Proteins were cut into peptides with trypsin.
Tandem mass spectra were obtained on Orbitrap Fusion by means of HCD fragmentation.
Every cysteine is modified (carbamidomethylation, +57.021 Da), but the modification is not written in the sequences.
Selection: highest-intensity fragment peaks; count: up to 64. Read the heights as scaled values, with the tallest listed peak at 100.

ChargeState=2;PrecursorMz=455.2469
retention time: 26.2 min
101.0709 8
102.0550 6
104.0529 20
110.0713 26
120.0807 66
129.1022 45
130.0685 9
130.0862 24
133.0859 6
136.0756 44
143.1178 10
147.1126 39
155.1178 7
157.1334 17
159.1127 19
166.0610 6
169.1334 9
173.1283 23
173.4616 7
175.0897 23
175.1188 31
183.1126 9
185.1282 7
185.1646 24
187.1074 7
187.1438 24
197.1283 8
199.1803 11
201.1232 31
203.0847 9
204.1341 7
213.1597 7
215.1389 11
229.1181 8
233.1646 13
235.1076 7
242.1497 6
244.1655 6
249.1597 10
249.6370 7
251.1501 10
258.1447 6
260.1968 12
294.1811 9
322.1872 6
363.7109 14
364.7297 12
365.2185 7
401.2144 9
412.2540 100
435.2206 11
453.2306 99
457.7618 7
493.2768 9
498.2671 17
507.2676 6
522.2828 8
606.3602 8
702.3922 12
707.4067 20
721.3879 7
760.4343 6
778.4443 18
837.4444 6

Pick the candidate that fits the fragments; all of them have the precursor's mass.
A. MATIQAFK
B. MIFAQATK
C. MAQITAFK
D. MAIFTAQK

MATIQAFK, listed as A. Matching b and y ions: 8 for A, 2 for B, 6 for C and 4 for D.

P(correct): 0.99
Ion assignments: 101.0709: imm(Q) | 104.0529: imm(M) | 120.0807: imm(F) | 129.1022: y1-H2O | 130.0862: y1-NH3 | 147.1126: y1 | 175.0897: a2 | 203.0847: b2 | 294.1811: y2 | 365.2185: y3 | 493.2768: y4 | 606.3602: y5 | 707.4067: y6 | 760.4343: y7-H2O | 778.4443: y7